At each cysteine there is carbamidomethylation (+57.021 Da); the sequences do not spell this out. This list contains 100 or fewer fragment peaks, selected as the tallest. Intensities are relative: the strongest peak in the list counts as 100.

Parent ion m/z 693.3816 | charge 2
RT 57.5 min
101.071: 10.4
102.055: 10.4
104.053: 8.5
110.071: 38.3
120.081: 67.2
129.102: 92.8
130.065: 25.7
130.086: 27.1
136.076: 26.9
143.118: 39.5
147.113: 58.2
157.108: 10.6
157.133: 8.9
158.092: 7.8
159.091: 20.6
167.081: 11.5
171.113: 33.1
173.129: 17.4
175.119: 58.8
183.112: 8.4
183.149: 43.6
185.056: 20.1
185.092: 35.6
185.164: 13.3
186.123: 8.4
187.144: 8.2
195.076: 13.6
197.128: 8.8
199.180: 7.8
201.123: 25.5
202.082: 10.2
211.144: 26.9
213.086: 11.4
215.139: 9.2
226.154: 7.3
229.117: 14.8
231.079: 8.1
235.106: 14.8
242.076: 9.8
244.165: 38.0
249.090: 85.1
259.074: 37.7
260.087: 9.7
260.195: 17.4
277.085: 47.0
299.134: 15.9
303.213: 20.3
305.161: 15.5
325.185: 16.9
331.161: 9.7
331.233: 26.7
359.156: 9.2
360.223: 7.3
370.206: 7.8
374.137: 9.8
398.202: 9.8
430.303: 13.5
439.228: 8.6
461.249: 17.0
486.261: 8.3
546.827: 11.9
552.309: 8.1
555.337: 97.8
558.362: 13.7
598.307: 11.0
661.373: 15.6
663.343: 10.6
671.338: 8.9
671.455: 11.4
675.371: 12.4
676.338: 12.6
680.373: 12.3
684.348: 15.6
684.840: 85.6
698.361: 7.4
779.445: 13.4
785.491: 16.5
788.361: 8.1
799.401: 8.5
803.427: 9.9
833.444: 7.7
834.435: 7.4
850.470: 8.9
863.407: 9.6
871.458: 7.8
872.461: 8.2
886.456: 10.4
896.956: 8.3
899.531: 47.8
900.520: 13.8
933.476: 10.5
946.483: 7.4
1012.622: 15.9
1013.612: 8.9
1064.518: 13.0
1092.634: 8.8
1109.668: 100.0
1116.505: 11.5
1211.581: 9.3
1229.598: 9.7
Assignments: y1 = 147.113; y2 = 260.195; y3 = 331.233; y4 = 430.303; y5 = 558.362; y7 = 785.491; y8 = 899.531; y9 = 1012.622; y10 = 1109.668; y10++ = 555.337; b2 = 277.085; b3 = 374.137; y1-H2O = 129.102; y1-NH3 = 130.086; y10-NH3 = 1092.634; y10-NH3++ = 546.827; b2-CH4SO = 213.086; b2-H2O = 259.074; a2 = 249.090; parent-CH4SO++ = 661.373; int(PLN) = 325.185; int(PLNN) = 439.228; int(PLNNLQ) = 680.373; immonium Q = 101.071; immonium E = 102.055; immonium M = 104.053
Proposed sequence: M(ox)EPLNNLQVAIK, probability 90%
PTMs: oxidation on M1
Molecular formula: C60H104N16O19S
Share of listed intensity explained: 41%
Cleavages seen: 9 of 11
Observed mass: 1384.749 Da
Order not shown by the fragments: M1-E2, N6-L7
Probably co-isolated: RISEQFTAMFR (2+), giving y1 = 175.119; b8 = 933.476; b9 = 1064.518; b10 = 1211.581; y10 = 1229.598

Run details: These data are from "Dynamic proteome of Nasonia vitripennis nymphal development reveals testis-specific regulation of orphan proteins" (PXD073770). Sample source (organism): Nasonia vitripennis. Digestion enzyme: trypsin. For these measurements the instrument was Q Exactive HF.